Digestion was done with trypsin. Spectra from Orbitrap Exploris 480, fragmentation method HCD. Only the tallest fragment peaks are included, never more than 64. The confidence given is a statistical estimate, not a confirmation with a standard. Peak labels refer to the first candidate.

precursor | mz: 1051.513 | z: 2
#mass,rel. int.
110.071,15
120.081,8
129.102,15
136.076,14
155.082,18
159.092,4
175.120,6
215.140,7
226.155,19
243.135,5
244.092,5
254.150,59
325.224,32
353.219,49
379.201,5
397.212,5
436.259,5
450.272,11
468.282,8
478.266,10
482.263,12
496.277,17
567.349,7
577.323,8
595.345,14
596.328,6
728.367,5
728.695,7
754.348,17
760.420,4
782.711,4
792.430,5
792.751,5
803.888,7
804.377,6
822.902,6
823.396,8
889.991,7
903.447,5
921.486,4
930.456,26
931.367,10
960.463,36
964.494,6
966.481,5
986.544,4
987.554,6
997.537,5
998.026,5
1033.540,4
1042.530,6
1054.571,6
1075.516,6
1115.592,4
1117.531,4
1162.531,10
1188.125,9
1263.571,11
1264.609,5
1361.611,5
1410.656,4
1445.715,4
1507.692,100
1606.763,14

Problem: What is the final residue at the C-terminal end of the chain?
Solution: Lysine, symbol K.

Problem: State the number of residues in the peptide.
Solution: It contains 19 residues.

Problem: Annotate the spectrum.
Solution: 120.081 immonium F | 129.102 y1-H2O | 155.082 internal PG | 159.092 immonium W | 215.140 a2 | 243.135 b2 | 254.150 internal PGV | 353.219 internal PGVV | 379.201 b4-H2O | 397.212 b4 | 450.272 internal PGVVP | 468.282 a5 | 478.266 b5-H2O | 496.277 b5 | 567.349 a6 | 577.323 y4 | 595.345 b6 | 754.348 y13^2 | 803.888 y14^2 | 903.447 y7 | 930.456 y17^2 | 960.463 y8 | 1042.530 precursor-H2O^2 | 1162.531 y10 | 1263.571 y11 | 1410.656 y12 | 1507.692 y13 | 1606.763 y14

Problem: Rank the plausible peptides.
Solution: ELPGVVPFTSDGPNDWMIK
Assignment confidence: fairly confident